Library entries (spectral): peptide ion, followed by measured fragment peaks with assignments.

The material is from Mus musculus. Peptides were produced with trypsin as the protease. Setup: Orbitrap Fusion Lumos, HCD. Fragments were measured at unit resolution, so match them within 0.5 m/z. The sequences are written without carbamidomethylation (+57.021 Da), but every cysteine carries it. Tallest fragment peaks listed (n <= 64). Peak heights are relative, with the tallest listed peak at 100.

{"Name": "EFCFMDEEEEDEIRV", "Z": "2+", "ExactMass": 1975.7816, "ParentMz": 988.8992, "ms2": [[101.17,25.5],[120.30,25.1,"immonium F"],[130.18,17.1],[133.22,62.8],[171.34,37.0],[175.40,17.6],[199.41,52.6],[200.46,22.4],[228.36,31.8],[249.41,42.0,"a2"],[257.33,38.0],[260.33,19.2],[264.40,28.0],[274.33,67.5,"y2"],[276.24,18.7],[277.18,20.9,"b2"],[280.26,32.6],[308.31,33.9],[327.44,96.6],[328.53,36.9],[346.27,25.2],[356.41,19.3],[387.49,29.8,"y3"],[389.31,21.4],[391.26,23.9],[406.28,25.4],[419.32,100.0,"b3-H2O"],[423.51,21.8],[437.42,75.0,"b3"],[439.31,25.3],[441.45,19.7],[457.60,19.1],[475.23,47.7],[485.52,19.9],[490.68,28.7],[503.34,19.7],[505.23,19.2],[510.43,67.4],[516.53,35.6,"y4"],[554.29,18.3],[566.38,44.3,"b4-H2O"],[584.21,21.0,"b4"],[587.31,22.9],[604.25,20.8],[614.32,29.1],[631.44,42.1,"y5"],[632.60,19.1,"y5 isotope"],[673.74,62.0],[697.39,17.7,"b5-H2O"],[700.43,18.5],[717.32,21.4],[718.36,17.7],[727.60,31.3],[735.70,19.9],[736.60,84.9],[760.68,28.9,"y6"],[786.58,22.1],[1147.71,21.1,"y9"],[1251.59,22.8],[1252.28,24.5],[1259.71,21.9],[1260.59,37.1],[1262.90,97.1,"y10"],[1394.16,38.3]]}
Reliability: 99%

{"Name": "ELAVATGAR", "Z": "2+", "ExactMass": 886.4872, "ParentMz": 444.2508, "ms2": [[110.25,11.3],[129.23,16.8],[130.29,13.4],[131.31,6.7],[136.38,21.9],[143.21,9.8],[147.35,25.6],[159.24,7.5],[171.33,7.9],[175.44,28.6,"y1"],[185.49,66.0],[197.31,9.2],[201.35,8.2],[213.43,25.6],[215.51,39.9,"a2"],[221.33,10.1],[238.43,6.6,"y5 2+"],[243.31,17.7,"b2"],[244.19,8.7],[260.53,21.8],[274.32,13.1],[286.48,7.0],[296.40,11.2,"b3-H2O"],[297.35,10.8],[301.34,7.8],[303.44,10.5,"y3"],[314.26,14.2,"b3"],[320.61,30.7],[329.71,16.3],[338.46,17.3],[342.52,7.0],[367.38,8.9],[373.51,8.8],[387.18,22.1],[388.10,29.9],[395.17,10.5],[404.43,21.6,"y4"],[405.86,9.2],[409.19,7.5],[426.59,31.1],[427.76,10.0],[434.71,10.8],[435.46,19.3,"p-H2O 2+"],[436.21,19.2],[458.64,7.0],[475.46,69.4,"y5"],[476.51,12.3,"y5 isotope"],[486.62,8.7],[497.42,8.0],[502.45,10.6],[546.64,47.9],[565.43,10.9],[573.40,11.6],[574.58,29.0,"y6"],[639.38,13.1],[645.47,45.5,"y7"],[646.59,13.2,"y7 isotope"],[657.44,7.1],[658.48,7.3],[675.46,100.0],[676.57,24.1],[728.53,6.6],[774.40,20.9],[775.45,6.9]]}
Reliability: 99%

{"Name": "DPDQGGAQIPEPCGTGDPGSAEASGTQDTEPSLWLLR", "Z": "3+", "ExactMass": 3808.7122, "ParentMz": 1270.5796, "ms2": [[175.25,21.1,"y1"],[213.18,10.3,"b2"],[227.49,9.7],[244.43,10.8],[288.47,28.2,"y2"],[314.66,16.9],[341.37,15.0],[342.30,9.1],[345.17,10.3],[399.13,9.0],[401.64,65.4,"y3"],[427.40,15.7],[442.38,19.9],[456.43,21.4,"b4"],[484.54,9.9],[495.56,14.5],[513.36,26.1,"b5"],[526.37,13.1],[540.35,15.7],[553.25,9.1,"b6-NH3"],[557.24,8.9],[565.90,8.3],[570.39,14.5,"b6"],[571.46,11.0],[587.39,30.8,"y4"],[588.39,100.0],[589.92,14.4],[624.50,8.8],[639.07,8.8],[641.33,42.2,"b7"],[642.39,13.9,"b7 isotope"],[654.27,16.1],[657.34,12.7],[658.48,17.0],[700.36,9.4,"y5"],[751.44,10.1,"b8-H2O"],[752.41,14.3,"b8-NH3"],[767.46,12.4],[769.34,63.6,"b8"],[770.39,33.2,"b8 isotope"],[771.51,11.5],[814.17,10.8],[814.94,14.8],[882.45,40.4,"b9"],[883.63,10.5,"b9 isotope"],[884.45,24.9,"y7"],[885.38,24.2],[1049.49,9.3],[1058.22,14.1,"y20 2+"],[1058.98,17.5],[1108.22,10.6],[1109.12,11.6],[1114.86,16.5,"y9"],[1223.28,8.9,"y24 2+"],[1229.74,18.8,"y10"],[1230.74,15.9,"y10 isotope"],[1265.14,8.3],[1265.94,9.7],[1344.44,9.5],[1352.13,39.2],[1352.97,23.1],[1456.39,9.5],[1465.70,28.8],[1466.78,23.7]]}
Reliability: 99%

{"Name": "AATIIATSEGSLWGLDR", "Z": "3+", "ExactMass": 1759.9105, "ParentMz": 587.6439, "ms2": [[129.15,12.5],[147.30,9.5],[159.32,30.1,"immonium W"],[175.34,8.5,"y1"],[185.26,8.9],[187.22,11.0],[199.38,9.1],[200.30,23.0],[201.42,18.1],[217.42,7.3],[226.25,8.0],[229.37,11.6],[244.28,14.6,"b3"],[294.40,9.9],[309.67,7.1],[315.39,15.7],[324.65,11.6],[339.62,23.2],[347.54,9.8],[357.39,20.8,"b4"],[361.39,9.9],[380.62,7.2,"y6 2+"],[381.99,7.7],[394.53,8.9],[395.28,8.4],[403.70,18.1],[422.47,7.8],[452.27,16.1],[460.54,86.4,"y4"],[461.41,12.8,"y4 isotope"],[470.53,16.3,"b5"],[474.08,7.3],[475.21,7.2],[493.93,7.1],[507.98,10.4],[521.56,7.5],[531.21,7.1],[539.75,35.6],[540.48,8.2],[542.67,9.2],[553.43,7.2],[560.31,11.4],[570.30,14.5],[571.24,7.1],[579.03,14.8],[579.82,15.0],[624.36,9.8],[646.51,100.0,"y5"],[647.68,37.7,"y5 isotope"],[648.51,25.6],[649.44,13.4],[650.52,7.5],[654.32,8.9],[655.17,7.8],[664.48,9.0],[694.67,9.0],[703.13,8.1,"y13 2+"],[721.34,9.1],[747.08,12.0],[747.75,13.3],[748.59,9.4],[753.65,12.8],[759.65,19.1,"y6"],[788.22,7.1]]}
Reliability: 99%